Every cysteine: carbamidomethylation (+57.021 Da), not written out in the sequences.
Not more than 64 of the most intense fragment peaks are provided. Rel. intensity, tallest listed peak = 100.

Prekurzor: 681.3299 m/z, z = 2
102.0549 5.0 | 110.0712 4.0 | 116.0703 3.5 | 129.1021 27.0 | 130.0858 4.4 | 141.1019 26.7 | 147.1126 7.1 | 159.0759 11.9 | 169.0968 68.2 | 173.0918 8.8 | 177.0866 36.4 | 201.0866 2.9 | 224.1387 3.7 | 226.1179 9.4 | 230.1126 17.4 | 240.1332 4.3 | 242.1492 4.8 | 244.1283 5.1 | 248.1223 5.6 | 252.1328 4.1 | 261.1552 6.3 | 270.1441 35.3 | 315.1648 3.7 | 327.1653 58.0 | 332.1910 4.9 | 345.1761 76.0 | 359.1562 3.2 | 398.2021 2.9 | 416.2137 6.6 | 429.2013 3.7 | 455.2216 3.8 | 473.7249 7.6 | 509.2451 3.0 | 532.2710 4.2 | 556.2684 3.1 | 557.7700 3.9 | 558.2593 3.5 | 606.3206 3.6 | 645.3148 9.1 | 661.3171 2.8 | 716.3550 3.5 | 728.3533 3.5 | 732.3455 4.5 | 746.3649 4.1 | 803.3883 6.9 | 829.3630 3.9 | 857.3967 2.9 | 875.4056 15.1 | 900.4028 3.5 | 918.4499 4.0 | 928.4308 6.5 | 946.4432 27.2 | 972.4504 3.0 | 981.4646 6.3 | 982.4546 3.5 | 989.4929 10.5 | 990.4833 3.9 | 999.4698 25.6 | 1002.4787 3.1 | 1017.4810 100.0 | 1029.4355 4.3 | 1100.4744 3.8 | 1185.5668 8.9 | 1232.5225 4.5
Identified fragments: y2 +TG = 177.0866, y3 +A = 248.1223, y4 +P = 345.1761, y5 +A = 416.2137, b3 +KGE = 315.1648, b7 = 645.3148, b8 +T = 746.3649, b9 +E = 875.4056, b10 +A = 946.4432, b10++ = 473.7249, b11 +A = 1017.4810, b11++ = 509.2451, b12++ +P = 557.7700, b13 +A = 1185.5668, y2-H2O = 159.0759, y3-H2O = 230.1126, y4-H2O = 327.1653, y5-H2O = 398.2021, y11-H2O = 972.4504, b2-NH3 = 169.0968, b5-H2O = 455.2216, b6-H2O = 556.2684, b8-H2O = 728.3533, b9-H2O = 857.3967, b9-H2O++ = 429.2013, b10-H2O = 928.4308, b11-H2O = 999.4698, a10 = 918.4499, internal TA = 173.0918, internal EA = 201.0866, internal AAP = 240.1332, internal PAT-H2O = 252.1328, internal PAT = 270.1441, E immonium = 102.0549
Shortlist:
1) KGEGTTATEAAPATG, probability 0.99
PTMs: none; Formula: C55H92N16O24; Theoretical neutral mass: 1360.6470 Da; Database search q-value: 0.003; Precursor neutral mass: 1360.645 Da; Termini: one end was not made by the enzyme; Order not fixed by the main ion series: K1-E3, G4-A7, T14-G15

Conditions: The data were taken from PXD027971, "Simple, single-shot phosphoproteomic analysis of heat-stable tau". Species listed for the study: Macaca mulatta and Rattus norvegicus. Recorded for this sample: material: dorsolateral prefrontal cortex; time: 19.5 years of age; age group: aged, low tau phosphorylation; extract: heat-stable fraction, total lysate (unenriched). Proteins were proteolysed with trypsin. The instrument in this experiment was Q Exactive.